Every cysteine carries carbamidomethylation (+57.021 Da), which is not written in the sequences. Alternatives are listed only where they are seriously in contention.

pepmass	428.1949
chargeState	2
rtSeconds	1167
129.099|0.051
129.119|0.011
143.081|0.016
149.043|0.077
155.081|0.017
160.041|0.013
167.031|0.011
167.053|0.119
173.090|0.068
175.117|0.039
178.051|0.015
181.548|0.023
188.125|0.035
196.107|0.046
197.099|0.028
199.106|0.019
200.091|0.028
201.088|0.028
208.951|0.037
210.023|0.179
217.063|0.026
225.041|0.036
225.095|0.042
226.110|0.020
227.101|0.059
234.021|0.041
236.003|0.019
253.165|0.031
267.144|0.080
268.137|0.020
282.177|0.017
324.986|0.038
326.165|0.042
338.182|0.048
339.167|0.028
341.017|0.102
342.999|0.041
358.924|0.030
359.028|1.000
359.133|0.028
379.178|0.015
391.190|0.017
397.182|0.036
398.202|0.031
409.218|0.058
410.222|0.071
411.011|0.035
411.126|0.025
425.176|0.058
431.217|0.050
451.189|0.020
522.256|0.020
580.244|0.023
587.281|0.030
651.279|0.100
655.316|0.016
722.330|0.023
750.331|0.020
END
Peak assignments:
m/z 431.217: y(4)
m/z 655.316: y(6)
m/z 201.088: b(2)
m/z 425.176: b(4)
m/z 651.279: b(6)
m/z 750.331: b(7)
m/z 173.090: a(2)
Candidates, best first:
  AESHPEVS - about even, 40%
Neutral mass: 854.375 Da

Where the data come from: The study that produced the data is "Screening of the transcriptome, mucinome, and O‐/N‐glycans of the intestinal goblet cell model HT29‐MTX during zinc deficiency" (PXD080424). Organism: Homo sapiens. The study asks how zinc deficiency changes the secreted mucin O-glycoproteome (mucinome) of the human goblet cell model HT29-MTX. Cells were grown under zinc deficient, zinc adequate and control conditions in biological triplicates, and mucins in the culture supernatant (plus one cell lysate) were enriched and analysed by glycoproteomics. Proteins were cut into peptides with trypsin. Instrument and fragmentation method: Orbitrap Eclipse, HCD.